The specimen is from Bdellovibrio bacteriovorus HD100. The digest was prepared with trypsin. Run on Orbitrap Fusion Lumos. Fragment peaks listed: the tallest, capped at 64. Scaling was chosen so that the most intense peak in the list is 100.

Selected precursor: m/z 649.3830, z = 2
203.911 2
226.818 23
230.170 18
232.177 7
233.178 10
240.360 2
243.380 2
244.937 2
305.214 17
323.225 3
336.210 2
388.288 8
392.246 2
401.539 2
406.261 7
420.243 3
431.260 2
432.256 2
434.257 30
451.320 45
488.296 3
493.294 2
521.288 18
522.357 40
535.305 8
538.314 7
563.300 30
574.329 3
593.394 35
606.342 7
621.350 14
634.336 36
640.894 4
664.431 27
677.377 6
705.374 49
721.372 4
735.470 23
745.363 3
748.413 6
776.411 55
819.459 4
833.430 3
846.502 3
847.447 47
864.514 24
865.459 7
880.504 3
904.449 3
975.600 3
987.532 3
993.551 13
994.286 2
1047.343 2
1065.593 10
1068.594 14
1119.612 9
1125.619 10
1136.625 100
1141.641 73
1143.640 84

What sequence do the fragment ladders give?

Given a precursor m/z of 649.3830 and a charge of 2+, the neutral mass equals 1296.751 Da.

y-ion series, C-terminus onward, starting at 19.018 (water plus a proton):
y1 451.320: +432.302 = K(+304.21)
y2 522.357: +71.037 = A
y3 593.394: +71.037 = A
y4 664.431: +71.037 = A
y5 735.470: +71.039 = A
y6 864.514: +129.044 = E
Delta (MH+ - last y): 433.24 = E with the terminal +304.21

b ladder as read from the N-terminus, with a proton (1.007) as the base:
b1 434.257: +433.250 = E with the terminal +304.21
b2 563.300: +129.043 = E
b3 634.336: +71.036 = A
b4 705.374: +71.038 = A
b5 776.411: +71.037 = A
b6 847.447: +71.036 = A
From the end of the b ladder to the whole peptide (MH+, less water): 432.30 = K(+304.21)

Answer: the peptide is (tmtpro)-EEAAAAK(tmtpro), with calculated mass 1296.753 Da.

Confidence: 0.99
Annotation: 305.214 = tag ion, 406.261 = a1, 434.257 = b1, 451.320 = y1, 522.357 = y2, 535.305 = a2, 563.300 = b2, 593.394 = y3, 606.342 = a3, 634.336 = b3, 664.431 = y4, 677.377 = a4, 705.374 = b4, 735.470 = y5, 748.413 = a5, 776.411 = b5, 846.502 = y6-18, 847.447 = b6, 864.514 = y6